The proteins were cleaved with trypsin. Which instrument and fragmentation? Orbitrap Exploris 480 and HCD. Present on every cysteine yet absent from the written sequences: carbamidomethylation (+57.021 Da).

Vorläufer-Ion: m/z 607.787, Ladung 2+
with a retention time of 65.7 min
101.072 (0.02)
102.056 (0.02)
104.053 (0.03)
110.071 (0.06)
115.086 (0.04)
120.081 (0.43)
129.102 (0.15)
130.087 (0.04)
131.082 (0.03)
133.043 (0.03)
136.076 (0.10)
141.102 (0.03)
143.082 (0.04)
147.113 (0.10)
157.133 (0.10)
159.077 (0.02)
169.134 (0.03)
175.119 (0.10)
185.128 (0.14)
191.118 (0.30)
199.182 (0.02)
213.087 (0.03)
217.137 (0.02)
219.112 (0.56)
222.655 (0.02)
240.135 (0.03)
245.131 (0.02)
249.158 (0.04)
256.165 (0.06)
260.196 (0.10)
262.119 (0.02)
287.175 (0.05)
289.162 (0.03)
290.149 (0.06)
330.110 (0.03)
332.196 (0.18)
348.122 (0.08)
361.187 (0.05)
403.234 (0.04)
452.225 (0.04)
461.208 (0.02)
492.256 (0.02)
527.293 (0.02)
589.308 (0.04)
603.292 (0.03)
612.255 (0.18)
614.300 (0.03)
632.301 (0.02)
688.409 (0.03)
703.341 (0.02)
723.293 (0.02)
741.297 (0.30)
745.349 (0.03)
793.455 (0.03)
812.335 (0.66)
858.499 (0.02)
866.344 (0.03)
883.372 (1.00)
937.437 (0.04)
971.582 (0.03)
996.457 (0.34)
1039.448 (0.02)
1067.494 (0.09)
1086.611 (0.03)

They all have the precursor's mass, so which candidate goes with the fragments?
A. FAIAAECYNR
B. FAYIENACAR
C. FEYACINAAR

FAIAAECYNR, listed as A. Number of matched b and y ions: 12 for A, 4 for B and 2 for C.

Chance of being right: 99%
Marked peaks: imm. E = 102.056, int. AA-CO = 115.086, imm. F = 120.081, imm. C(cam) = 133.043, imm. Y = 136.076, int. AA = 143.082, int. AI-CO = 157.133, y1 = 175.119, int. AI = 185.128, a2 = 191.118, b2 = 219.112, int. AIA = 256.165, y2 = 289.162, b3 = 332.196, b4 = 403.234, y3 = 452.225, y4 = 612.255, y5-H2O = 723.293, y5 = 741.297, y6 = 812.335, y7-NH3 = 866.344, y7 = 883.372, y8 = 996.457, y9 = 1067.494